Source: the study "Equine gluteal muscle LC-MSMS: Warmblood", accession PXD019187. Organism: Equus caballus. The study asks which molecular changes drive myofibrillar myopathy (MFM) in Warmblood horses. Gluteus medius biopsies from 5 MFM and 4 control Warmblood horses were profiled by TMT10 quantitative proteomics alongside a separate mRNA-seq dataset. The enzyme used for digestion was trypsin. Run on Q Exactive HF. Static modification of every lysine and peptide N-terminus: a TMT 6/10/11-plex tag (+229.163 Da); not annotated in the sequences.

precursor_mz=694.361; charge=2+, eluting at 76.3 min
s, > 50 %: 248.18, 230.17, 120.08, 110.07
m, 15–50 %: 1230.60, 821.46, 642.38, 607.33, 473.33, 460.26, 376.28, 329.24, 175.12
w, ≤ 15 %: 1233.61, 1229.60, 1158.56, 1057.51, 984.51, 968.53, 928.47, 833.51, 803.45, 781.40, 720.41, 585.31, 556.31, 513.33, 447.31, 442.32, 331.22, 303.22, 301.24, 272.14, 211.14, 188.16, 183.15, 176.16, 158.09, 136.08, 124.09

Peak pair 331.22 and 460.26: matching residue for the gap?
Peak-to-peak difference 129.04; matches glutamate (E), residue mass 129.04.

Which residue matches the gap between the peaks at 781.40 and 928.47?
For a gap of 147.07, the match is phenylalanine (F), with residue mass 147.07.

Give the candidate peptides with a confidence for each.
TEFLTFMNR
Conf.: 0.99

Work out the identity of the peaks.
230.17 = intact tag, 120.08 = imm. F, 175.12 = y1, 821.46 = b5, 607.33 = b3, 460.26 = b2, 720.41 = b4, 928.47 = y7, 272.14 = y2-NH3, 803.45 = b5-H2O, 331.22 = b1, 1057.51 = y8, 968.53 = b6, 158.09 = y1-NH3, 303.22 = a1, 781.40 = y6

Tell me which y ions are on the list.
y1, y6, y7 and y8.

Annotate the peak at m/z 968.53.
The peak at m/z 968.53 is b6: the first 6 residues (TEFLTF), charge 1+.